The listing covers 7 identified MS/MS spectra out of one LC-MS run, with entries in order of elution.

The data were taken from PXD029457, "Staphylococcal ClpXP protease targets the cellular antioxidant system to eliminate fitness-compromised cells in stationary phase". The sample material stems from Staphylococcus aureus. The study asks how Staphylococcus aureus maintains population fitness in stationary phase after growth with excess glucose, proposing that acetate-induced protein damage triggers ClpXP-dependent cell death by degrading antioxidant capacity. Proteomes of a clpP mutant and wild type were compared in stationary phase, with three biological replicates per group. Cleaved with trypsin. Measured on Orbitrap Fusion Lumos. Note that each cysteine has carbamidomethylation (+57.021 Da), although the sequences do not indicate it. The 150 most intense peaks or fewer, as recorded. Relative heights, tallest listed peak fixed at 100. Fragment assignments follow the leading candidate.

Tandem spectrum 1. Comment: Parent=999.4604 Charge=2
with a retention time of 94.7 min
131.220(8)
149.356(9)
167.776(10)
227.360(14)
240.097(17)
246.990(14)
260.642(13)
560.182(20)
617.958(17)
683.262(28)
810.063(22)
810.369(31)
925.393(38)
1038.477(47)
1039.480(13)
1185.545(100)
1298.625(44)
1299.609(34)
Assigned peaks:
mz,ion
1185.55,y10
1038.48,y9
1298.63,y11
925.39,y8
810.37,y7
683.26,b6-NH3
240.10,b2-NH3
1039.48,y9 13C
Best match: QQDDNVLFIDASNDFEK (confidence 90%)

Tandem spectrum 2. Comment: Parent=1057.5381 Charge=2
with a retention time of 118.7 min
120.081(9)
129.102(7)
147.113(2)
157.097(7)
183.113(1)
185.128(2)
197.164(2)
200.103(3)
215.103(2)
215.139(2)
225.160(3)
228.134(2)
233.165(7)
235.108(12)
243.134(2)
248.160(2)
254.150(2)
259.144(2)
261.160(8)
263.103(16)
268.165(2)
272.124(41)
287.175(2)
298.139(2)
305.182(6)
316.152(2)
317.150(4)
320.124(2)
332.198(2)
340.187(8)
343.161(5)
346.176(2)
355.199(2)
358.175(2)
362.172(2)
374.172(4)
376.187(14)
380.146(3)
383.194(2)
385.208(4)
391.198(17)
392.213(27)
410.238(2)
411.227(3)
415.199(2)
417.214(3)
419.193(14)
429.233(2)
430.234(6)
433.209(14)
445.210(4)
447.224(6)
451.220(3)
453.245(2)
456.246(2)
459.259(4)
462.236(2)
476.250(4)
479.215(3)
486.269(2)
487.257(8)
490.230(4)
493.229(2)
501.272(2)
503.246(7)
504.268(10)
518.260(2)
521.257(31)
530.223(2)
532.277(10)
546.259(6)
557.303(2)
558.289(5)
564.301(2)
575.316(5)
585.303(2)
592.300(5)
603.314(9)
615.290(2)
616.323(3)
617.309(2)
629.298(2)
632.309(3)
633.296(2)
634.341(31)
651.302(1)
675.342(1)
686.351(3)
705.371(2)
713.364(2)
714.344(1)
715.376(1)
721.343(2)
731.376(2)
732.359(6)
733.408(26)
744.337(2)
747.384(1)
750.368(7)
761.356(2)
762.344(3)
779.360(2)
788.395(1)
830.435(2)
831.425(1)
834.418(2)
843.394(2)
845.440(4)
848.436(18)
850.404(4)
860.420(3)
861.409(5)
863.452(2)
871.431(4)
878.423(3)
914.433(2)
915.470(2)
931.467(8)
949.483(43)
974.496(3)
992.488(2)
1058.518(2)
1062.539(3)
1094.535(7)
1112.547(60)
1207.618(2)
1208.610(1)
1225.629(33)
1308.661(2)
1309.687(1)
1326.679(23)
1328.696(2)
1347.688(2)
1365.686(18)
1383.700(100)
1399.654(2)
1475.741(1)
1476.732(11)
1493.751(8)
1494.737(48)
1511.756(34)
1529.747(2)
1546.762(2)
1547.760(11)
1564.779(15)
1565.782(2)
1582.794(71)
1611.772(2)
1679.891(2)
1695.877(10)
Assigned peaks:
mz,ion
1383.70,y13
1582.79,y15
1112.55,y10
1494.74,y14-NH3
949.48,y9
272.12,b3
1511.76,y14
1225.63,y11
521.26,y5
634.34,y6
392.21,y4
733.41,y7
1326.68,y12
848.44,y8
1365.69,y13-H2O
391.20,a4
263.10,int(DF)
1564.78,y15-H2O
419.19,b4
376.19,int(DFL)
235.11,int(DF-CO)
532.28,b5
1695.88,y16
603.31,b6
120.08,immonium F
1493.75,y14-H2O
261.16,int(FL)
931.47,y9-H2O
503.25,y5-H2O
233.17,int(FL-CO)
1094.54,y10-H2O
157.10,b2
129.10,a2
305.18,y3
447.22,int(DFLA)
575.32,a6
871.43,b9-H2O
200.10,int(AQ)
479.22,int(YTDV)
380.15,int(YTD)
316.15,int(TDV)
248.16,y2
1308.66,y12-H2O
362.17,int(VDF)
358.18,int(AQGT)
429.23,int(TDVI)
185.13,int(LA)
731.38,b7
243.13,int(IE)
1207.62,y11-H2O
1565.78,y15-H2O 13C
585.30,b6-H2O
332.20,int(FLA)
215.10,int(VD)
287.18,y3-H2O
713.36,b7-H2O
147.11,y1
298.14,int(TDV-H2O)
617.31,y6-NH3
493.23,int(LYTD)
215.14,int(TL)
714.34,b7-NH3
747.38,y14-H2O^2
788.40,b8
Best match: GVDFLAQGTLYTDVIESGTK (confidence 99%)

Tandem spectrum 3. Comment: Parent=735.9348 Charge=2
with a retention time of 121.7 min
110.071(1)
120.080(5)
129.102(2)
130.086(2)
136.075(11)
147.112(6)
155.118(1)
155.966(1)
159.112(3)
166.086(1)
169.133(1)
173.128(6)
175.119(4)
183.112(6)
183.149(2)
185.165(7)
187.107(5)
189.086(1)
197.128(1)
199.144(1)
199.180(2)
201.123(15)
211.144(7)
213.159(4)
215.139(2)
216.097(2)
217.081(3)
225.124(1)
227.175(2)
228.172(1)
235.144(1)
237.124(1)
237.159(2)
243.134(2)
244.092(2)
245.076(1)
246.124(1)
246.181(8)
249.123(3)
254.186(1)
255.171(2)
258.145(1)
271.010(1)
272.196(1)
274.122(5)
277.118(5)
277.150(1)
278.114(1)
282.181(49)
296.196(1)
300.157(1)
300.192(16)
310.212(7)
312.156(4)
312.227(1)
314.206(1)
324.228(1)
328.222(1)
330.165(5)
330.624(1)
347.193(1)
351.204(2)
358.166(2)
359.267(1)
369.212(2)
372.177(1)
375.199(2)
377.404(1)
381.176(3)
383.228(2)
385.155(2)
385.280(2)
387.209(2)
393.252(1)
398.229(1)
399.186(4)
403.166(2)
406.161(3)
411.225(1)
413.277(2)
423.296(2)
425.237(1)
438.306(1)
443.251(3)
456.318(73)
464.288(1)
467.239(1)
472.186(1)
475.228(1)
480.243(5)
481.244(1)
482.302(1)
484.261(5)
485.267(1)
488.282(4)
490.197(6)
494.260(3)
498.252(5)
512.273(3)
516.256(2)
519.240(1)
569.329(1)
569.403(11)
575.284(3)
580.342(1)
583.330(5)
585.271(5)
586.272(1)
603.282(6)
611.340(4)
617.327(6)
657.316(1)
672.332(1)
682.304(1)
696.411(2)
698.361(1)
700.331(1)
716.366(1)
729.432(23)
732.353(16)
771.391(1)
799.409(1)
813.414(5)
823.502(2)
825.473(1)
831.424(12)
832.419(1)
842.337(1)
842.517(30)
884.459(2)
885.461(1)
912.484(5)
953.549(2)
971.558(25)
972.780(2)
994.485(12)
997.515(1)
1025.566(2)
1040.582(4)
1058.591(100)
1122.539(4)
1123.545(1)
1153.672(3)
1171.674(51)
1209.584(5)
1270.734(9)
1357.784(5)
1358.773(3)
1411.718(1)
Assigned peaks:
mz,ion
1058.59,y9
456.32,y4
1171.67,y10
282.18,b3-H2O
842.52,y7
971.56,y8
729.43,y6
300.19,b3
201.12,b2
569.40,y5
1270.73,y11
246.18,y2
310.21,int(PLV)
185.17,int(VL-CO)
211.14,int(LP)
490.20,int(SELC)
147.11,y1
183.11,b2-H2O
173.13,a2
330.17,int(LSE)
1357.78,y12
274.12,int(LC)
484.26,int(LCLP)
187.11,int(SV)
312.16,int(LSE-H2O)
213.16,int(VL)
611.34,b6-H2O
1040.58,y9-H2O
159.11,int(SV-CO)
1153.67,y10-H2O
443.25,int(LSEL)
217.08,int(SE)
953.55,y8-H2O
884.46,b8-H2O
385.28,a4
183.15,int(LP-CO)
403.17,int(ELC)
385.16,int(ELC-H2O)
413.28,b4
129.10,y1-H2O
243.13,int(EL)
130.09,y1-NH3
215.14,int(EL-CO)
387.21,int(LCL)
423.30,int(LPLV)
225.12,int(EL-H2O)
359.27,y3
482.30,b5-H2O
272.20,a3
324.23,int(LPL)
438.31,y4-H2O
189.09,int(SE-CO)
228.17,y2-H2O
885.46,b8-H2O 13C
485.27,int(LCLP) 13C
Best match: LSVLSELCLPLVK (confidence 99%)

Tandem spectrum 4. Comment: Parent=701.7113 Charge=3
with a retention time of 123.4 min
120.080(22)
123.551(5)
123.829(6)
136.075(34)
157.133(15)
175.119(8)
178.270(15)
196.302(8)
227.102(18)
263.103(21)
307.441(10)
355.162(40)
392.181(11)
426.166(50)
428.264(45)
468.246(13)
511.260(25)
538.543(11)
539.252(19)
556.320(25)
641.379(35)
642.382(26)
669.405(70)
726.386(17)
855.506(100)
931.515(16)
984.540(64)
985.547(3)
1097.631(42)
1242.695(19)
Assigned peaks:
mz,ion
855.51,y8
669.41,y6
984.54,y9
426.17,b3
428.26,y4
1097.63,y10
355.16,int(PEQ)
136.08,immonium Y
556.32,y5
120.08,immonium F
263.10,b2
539.25,b4
227.10,int(PE)
468.25,int(IPEQ)
392.18,int(DYI)
175.12,y1
985.55,y9 13C
Best match: FDYIIPEQLESVIQPGVR (confidence 99%)

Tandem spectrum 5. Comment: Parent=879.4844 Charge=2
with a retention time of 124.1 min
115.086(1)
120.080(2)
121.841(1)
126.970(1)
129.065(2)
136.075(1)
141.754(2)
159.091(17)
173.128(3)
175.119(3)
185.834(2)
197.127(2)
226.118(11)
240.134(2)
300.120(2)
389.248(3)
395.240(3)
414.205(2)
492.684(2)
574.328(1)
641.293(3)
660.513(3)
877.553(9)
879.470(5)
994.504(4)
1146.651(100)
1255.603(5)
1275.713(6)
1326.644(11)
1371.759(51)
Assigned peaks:
mz,ion
1146.65,y10
1371.76,y12
159.09,immonium W
226.12,int(PQ)
877.55,y7
175.12,y1
389.25,y3
173.13,a2
136.08,immonium Y
Best match: SLWPQPGDYLLVTLR (confidence 90%)

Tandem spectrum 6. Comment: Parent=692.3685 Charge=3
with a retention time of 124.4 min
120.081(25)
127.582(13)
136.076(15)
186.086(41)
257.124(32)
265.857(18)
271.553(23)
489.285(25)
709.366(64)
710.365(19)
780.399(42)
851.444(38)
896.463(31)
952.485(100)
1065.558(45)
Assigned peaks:
mz,ion
952.49,y9
709.37,y6
1065.56,y10
780.40,y7
186.09,b2
851.44,y8
257.12,b3
489.29,y4
710.37,y6 13C
136.08,immonium Y
Best match: NAAVGDALANILTAAGYNVTR (confidence 90%)

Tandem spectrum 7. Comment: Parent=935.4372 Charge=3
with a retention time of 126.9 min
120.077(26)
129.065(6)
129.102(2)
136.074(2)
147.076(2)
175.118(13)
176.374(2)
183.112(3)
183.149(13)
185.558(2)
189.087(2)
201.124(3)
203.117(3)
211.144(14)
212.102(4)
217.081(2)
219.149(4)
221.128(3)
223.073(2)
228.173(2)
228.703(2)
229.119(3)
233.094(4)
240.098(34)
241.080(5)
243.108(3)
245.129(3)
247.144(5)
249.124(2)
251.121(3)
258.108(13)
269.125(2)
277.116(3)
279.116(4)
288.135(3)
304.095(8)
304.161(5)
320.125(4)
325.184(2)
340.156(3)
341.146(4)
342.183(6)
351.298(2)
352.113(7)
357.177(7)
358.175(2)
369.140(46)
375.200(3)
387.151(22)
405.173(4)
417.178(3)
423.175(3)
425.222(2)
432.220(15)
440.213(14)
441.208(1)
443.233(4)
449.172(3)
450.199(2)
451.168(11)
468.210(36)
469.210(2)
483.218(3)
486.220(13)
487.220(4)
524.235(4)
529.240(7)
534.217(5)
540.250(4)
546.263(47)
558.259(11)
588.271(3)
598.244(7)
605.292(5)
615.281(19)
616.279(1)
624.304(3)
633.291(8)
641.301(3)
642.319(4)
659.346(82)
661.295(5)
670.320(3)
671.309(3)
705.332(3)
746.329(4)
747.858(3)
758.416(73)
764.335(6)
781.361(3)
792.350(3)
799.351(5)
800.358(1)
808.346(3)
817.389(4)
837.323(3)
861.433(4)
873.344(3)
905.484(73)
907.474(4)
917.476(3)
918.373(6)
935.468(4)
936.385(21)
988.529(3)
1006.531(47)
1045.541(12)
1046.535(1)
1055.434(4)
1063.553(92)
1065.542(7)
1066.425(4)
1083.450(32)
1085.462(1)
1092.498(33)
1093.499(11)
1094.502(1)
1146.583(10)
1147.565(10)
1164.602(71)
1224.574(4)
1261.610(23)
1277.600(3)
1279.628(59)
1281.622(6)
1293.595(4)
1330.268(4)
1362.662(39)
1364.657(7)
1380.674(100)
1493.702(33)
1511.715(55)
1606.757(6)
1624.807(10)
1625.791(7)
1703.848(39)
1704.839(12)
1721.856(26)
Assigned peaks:
mz,ion
1380.67,y13
1063.55,y10
659.35,y6
758.42,y7
905.48,y8
1164.60,y11
1279.63,y12
1511.72,y14
1006.53,y9
546.26,y5
369.14,b3-H2O
1362.66,y13-H2O
1703.85,y16-H2O
468.21,b4-H2O
240.10,b2-H2O
1493.70,y14-H2O
1083.45,b9
1721.86,y16
1261.61,y12-H2O
387.15,b3
615.28,b5-H2O
432.22,y4
211.14,int(PL)
258.11,b2
183.15,int(PL-CO)
175.12,y1
486.22,b4
1045.54,y10-H2O
1704.84,y16-H2O 13C
558.26,int(PLMTD)
451.17,int(FMGD)
1624.81,y15
1146.58,y11-H2O
1147.57,y11-NH3
304.10,int(MGD)
633.29,b5
529.24,y5-NH3
357.18,int(QEV)
918.37,b8-H2O
342.18,int(PLM)
764.34,b6
129.07,int(GA)
304.16,y2
247.14,int(VF)
605.29,a5
241.08,b2-NH3
279.12,int(FM)
1066.43,b9-NH3
642.32,y6-NH3
443.23,int(PLMT)
487.22,b4 13C
219.15,int(VF-CO)
320.13,int(GDF)
861.43,y16^2
233.09,int(MT)
988.53,y9-H2O
245.13,int(FP)
201.12,int(EV-CO)
221.13,int(TF-CO)
417.18,int(GDFP)
251.12,int(FM-CO)
229.12,int(EV)
375.20,y3
243.11,int(NGA)
449.17,int(MTDT)
217.08,int(TD)
249.12,int(TF)
189.09,int(TD-CO)
358.18,y3-NH3
469.21,b4-H2O 13C
1046.54,y10-H2O 13C
Best match: EQEVFMGDFPLMTDTGTFVINGAER (confidence 99%)